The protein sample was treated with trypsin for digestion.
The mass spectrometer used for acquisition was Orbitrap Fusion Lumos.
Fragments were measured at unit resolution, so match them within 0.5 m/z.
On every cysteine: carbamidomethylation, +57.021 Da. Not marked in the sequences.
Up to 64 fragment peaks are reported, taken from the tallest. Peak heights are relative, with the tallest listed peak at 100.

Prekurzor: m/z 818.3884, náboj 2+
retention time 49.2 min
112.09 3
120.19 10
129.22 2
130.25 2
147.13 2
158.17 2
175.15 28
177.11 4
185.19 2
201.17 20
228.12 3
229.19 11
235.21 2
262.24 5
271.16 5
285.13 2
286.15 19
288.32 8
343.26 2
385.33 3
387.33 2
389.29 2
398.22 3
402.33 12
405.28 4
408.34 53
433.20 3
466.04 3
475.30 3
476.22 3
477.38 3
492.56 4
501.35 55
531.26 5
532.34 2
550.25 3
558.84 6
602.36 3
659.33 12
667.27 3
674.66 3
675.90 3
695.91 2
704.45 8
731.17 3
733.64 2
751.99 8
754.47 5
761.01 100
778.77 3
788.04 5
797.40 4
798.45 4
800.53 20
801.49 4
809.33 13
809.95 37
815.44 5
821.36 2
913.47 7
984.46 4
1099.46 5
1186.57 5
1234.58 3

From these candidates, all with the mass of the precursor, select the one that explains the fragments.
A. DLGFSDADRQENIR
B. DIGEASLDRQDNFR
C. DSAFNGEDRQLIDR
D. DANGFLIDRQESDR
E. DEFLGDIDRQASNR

DLGFSDADRQENIR, labeled A. Count of matched b and y ions: 20 for A, 10 for B, 4 for C, 4 for D and 6 for E.

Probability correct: 0.99
Marked peaks: 175.15 y1; 288.32 y2; 402.33 y3; 531.26 y4; 659.33 y5; 815.44 y6; 501.35 y8^2; 558.84 y9^2; 602.36 y10^2; 675.90 y11^2; 704.45 y12^2; 761.01 y13^2; 229.19 b2; 286.15 b3; 433.20 b4; 821.36 b8; 1234.58 b11; 158.17 y1-NH3; 271.16 y2-NH3; 385.33 y3-NH3; 797.40 y6-H2O; 798.45 y6-NH3; 913.47 y7-NH3; 984.46 y8-NH3; 1099.46 y9-NH3; 1186.57 y10-NH3; 751.99 y13-H2O^2; 201.17 a2; 405.28 a4; 809.33 precursor-H2O^2; 120.19 F immonium; 532.34 y4+i